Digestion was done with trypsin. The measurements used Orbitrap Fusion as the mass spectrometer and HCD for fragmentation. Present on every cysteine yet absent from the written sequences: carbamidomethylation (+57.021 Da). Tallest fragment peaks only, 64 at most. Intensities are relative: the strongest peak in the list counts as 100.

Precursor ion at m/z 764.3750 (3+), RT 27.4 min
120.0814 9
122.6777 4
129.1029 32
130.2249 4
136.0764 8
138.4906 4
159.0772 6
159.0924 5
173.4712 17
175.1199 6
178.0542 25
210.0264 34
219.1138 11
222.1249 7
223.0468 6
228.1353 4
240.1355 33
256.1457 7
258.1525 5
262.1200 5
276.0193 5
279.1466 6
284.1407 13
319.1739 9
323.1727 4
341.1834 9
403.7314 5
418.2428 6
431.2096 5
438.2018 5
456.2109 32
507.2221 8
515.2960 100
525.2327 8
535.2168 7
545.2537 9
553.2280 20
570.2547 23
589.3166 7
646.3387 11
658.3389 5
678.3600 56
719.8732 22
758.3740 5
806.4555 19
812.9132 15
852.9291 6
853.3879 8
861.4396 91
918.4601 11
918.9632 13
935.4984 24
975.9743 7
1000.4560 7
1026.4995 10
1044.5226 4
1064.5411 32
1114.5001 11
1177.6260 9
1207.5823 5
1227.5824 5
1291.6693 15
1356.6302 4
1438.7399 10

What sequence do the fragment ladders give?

Precursor: m/z 764.3750; charge: 3+; neutral mass: 2290.103 Da.

For the y series, read from the C-terminus and start from water plus a proton (19.018):
y1 175.1199: +156.1021 = R
y3 319.1739: +144.0540 = a gap that may be G + S (this step gives no order)
y4 418.2428: +99.0689 = V
y5 515.2960: +97.0532 = P
y6 678.3600: +163.0640 = Y
y7 806.4555: +128.0955 = K
y8 935.4984: +129.0429 = E
y9 1064.5411: +129.0427 = E
y10 1177.6260: +113.0849 = L/I
y11 1291.6693: +114.0433 = N
y12 1438.7399: +147.0706 = F
The gap from the last y ion to the whole peptide (MH+) is 852.37, which corresponds to residues not identified by this step

The b ions, taken from the N-terminus, build up from a proton (1.007):
b? 240.1355: +239.1282 = residues not identified by this step
b? 341.1834: +101.0479 = T
b? 456.2109: +115.0275 = D
b? 570.2547: +114.0438 = N
b? 853.3879: +283.1332 = a gap that may be P + W (this step gives no order)
b? 1000.4560: +147.0681 = F
b? 1114.5001: +114.0441 = N
b? 1227.5824: +113.0823 = L/I
b? 1356.6302: +129.0478 = E

These steps get as far as <239.1282>TDN<283.1332>FNLEEKYPV<144.0540>R, leaving the gaps open. I and L are not distinguished.

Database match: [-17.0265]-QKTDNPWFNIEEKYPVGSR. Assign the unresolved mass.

The gap of 239.1282 is [-17.0265]-QK, calculated 239.127.
The gap of 283.1332 is PW, calculated 283.132.
The gap of 144.0540 is GS, calculated 144.053.
The whole peptide comes to 2290.102 Da, against 2290.103 measured.

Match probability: 99%
Annotated peaks:
- imm F, 120.0814
- imm Y, 136.0764
- imm W, 159.0924
- y1, 175.1199
- b2-H2O, 222.1249
- internal NI, 228.1353
- b2, 240.1355
- internal PW-CO, 256.1457
- y5 2+, 258.1525
- internal FN, 262.1200
- internal PW, 284.1407
- y3, 319.1739
- b3-H2O, 323.1727
- b3, 341.1834
- y7 2+, 403.7314
- y4, 418.2428
- internal PWF, 431.2096
- b4-H2O, 438.2018
- b4, 456.2109
- y5, 515.2960
- internal NPWF, 545.2537
- b5-NH3, 553.2280
- b5, 570.2547
- y10 2+, 589.3166
- y11 2+, 646.3387
- internal PWFNI, 658.3389
- y6, 678.3600
- y12 2+, 719.8732
- parent-H2O 3+, 758.3740
- y7, 806.4555
- y13 2+, 812.9132
- y14-NH3 2+, 852.9291
- b7, 853.3879
- y14 2+, 861.4396
- y15 2+, 918.4601
- y15 2+ isotope, 918.9632
- y8, 935.4984
- y16 2+, 975.9743
- b8, 1000.4560
- y17 2+, 1026.4995
- y9, 1064.5411
- b9, 1114.5001
- y10, 1177.6260
- b10, 1227.5824
- y11, 1291.6693
- b11, 1356.6302
- y12, 1438.7399